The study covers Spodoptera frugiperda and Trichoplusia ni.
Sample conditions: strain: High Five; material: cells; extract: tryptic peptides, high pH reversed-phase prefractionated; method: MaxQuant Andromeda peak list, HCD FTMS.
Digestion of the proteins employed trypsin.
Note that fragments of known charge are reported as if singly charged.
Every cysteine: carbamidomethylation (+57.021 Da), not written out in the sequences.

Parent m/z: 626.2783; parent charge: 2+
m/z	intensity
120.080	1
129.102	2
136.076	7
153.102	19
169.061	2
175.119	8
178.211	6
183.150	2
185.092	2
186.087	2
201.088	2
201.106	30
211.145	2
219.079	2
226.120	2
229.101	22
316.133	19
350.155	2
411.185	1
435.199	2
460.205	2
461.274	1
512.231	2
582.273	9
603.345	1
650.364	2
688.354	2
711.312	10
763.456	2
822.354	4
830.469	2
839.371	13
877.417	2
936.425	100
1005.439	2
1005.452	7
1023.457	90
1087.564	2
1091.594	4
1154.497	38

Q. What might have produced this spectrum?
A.
#1 PMSPQEFMER, 99%

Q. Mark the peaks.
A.
y1 +R 175.119
y3 +ME 435.199
y4 +F 582.273
y5 +E 711.312
y6 +Q 839.371
y7 +P 936.425
y8 +S 1023.457
y8 2+ 512.231
y9 +M 1154.497
b2 +PM 229.101
b3 +S 316.133
y6-H2O 2+ 411.185
y7-NH3 2+ 460.205
y8-H2O 1005.452
a2 201.106
SP internal 185.092
MS internal 219.079
PQ internal 226.120
immonium F 120.080

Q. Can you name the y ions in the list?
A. y1, y3, y4, y5, y6, y7, y8 and y9.

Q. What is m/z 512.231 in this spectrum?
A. The ion y8 2+ gives the peak at m/z 512.231; it corresponds to the last 8 residues (SPQEFMER), charge 2+.

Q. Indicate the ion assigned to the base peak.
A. Peak m/z 936.425 -> y7: the last 7 residues (PQEFMER), charge 1+.